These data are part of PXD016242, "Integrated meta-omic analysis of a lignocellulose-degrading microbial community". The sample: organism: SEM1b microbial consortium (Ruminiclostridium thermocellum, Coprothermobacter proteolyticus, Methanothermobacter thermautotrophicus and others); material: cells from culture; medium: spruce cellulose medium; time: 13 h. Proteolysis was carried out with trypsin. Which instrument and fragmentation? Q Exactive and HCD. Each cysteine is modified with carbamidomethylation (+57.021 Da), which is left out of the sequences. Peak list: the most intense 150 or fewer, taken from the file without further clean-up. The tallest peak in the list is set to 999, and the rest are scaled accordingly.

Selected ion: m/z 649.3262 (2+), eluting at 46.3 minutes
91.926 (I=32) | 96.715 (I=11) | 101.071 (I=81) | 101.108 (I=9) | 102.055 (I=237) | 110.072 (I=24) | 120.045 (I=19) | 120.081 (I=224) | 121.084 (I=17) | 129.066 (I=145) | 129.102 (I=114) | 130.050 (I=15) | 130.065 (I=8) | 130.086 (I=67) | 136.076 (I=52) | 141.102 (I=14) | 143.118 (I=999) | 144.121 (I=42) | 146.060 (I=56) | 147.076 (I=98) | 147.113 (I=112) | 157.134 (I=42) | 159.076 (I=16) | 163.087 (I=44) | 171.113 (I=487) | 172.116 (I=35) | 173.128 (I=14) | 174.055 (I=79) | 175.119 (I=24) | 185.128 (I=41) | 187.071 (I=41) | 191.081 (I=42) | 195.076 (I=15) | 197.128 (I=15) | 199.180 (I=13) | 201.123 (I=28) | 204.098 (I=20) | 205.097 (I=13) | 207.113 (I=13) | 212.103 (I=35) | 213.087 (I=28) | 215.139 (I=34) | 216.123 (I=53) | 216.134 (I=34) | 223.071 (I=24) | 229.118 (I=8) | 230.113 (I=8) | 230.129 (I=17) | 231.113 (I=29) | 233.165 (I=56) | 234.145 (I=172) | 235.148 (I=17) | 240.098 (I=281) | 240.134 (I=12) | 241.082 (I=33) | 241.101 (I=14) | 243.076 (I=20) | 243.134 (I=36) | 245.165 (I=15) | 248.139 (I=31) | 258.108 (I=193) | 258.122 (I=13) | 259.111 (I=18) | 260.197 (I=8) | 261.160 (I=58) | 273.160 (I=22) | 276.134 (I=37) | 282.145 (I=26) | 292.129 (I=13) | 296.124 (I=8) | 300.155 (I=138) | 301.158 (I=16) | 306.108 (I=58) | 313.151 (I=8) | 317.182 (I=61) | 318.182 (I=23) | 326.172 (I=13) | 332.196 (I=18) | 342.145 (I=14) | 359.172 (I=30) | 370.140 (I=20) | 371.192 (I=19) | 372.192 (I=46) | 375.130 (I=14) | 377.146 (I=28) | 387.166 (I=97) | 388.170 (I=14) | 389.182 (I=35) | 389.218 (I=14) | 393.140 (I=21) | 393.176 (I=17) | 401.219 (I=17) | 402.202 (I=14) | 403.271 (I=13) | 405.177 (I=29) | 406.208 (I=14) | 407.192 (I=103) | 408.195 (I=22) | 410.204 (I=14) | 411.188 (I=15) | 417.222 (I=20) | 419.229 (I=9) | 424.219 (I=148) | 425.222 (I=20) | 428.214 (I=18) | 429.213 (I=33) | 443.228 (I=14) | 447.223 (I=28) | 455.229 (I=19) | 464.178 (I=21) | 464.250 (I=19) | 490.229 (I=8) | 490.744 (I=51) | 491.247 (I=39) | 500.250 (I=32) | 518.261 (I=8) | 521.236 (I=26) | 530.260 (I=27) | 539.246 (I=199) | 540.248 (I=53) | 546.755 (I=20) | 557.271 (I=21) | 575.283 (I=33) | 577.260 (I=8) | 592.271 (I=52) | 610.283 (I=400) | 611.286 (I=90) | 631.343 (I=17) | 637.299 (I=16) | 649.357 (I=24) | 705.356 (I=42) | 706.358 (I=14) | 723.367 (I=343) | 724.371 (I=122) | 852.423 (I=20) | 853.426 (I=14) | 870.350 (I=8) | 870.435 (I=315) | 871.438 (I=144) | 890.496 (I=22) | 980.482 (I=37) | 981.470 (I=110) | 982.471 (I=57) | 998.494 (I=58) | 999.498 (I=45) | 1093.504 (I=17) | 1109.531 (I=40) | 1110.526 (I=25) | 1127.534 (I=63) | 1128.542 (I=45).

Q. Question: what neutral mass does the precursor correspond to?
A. M = (m/z − 1.00728) × 2 = 1296.638 Da.

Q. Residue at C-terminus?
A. Residue: lysine (K).

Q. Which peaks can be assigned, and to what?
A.
147.113: y1 +K
234.145: y2 +S
424.219: y3 +W[Trp->Kynurenin]
539.246: y4 +D
610.283: y5 +A
723.367: y6 +L
870.435: y7 +F
998.494: y8 +Q
1127.534: y9 +E
171.113: b2 +GL
300.155: b3 +E
428.214: b4 +Q
575.283: b5 +F
129.102: y1-18
130.086: y1-17
216.134: y2-18
406.208: y3-18
407.192: y3-17
521.236: y4-18
592.271: y5-18
705.356: y6-18
852.423: y7-18
980.482: y8-18
981.470: y8-17
490.744: y8-18^2
1109.531: y9-18
282.145: b3-18
410.204: b4-18
411.188: b4-17
557.271: b5-18
143.118: a2
157.134: int. LA-28
159.076: int. AD-28
185.128: int. LA
187.071: int. AD
215.139: int. LE-28
230.113: int. EQ-28
233.165: int. FL-28
240.098: int. EQ-18
243.134: int. LE
248.139: int. QF-28
258.108: int. EQ
261.160: int. FL
276.134: int. QF
306.108: int. DW[Trp->Kynurenin]
332.196: int. FLA
371.192: int. LEQ
375.130: int. DW[Trp->Kynurenin]S-18
377.146: int. ADW[Trp->Kynurenin]
387.166: int. EQF-18
389.218: int. QFL
393.140: int. DW[Trp->Kynurenin]S
405.177: int. EQF
447.223: int. FLAD
464.178: int. ADW[Trp->Kynurenin]S
490.229: int. LADW[Trp->Kynurenin]
518.261: int. LEQF
101.071: imm Q
101.108: imm K
102.055: imm E
120.081: imm F
121.084: imm F+i
144.121: a2+i
172.116: b2+i
235.148: y2+i
241.101: int. EQ-18+i
259.111: int. EQ+i
301.158: b3+i
388.170: int. EQF-18+i
408.195: y3-17+i
425.222: y3+i
491.247: y8-18^2+i
540.248: y4+i
611.286: y5+i
706.358: y6-18+i
724.371: y6+i
853.426: y7-18+i
871.438: y7+i
982.471: y8-17+i
999.498: y8+i
1110.526: y9-18+i
1128.542: y9+i

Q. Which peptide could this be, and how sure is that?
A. GLEQFLADW[Trp->Kynurenin]SK 0.90

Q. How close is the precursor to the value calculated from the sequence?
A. The error is +2.2 ppm relative to the theoretical m/z of 649.3248.

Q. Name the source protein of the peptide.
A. Probable transaldolase (tal, B5Y9V1, Coprothermobacter proteolyticus), residues 201 to 211.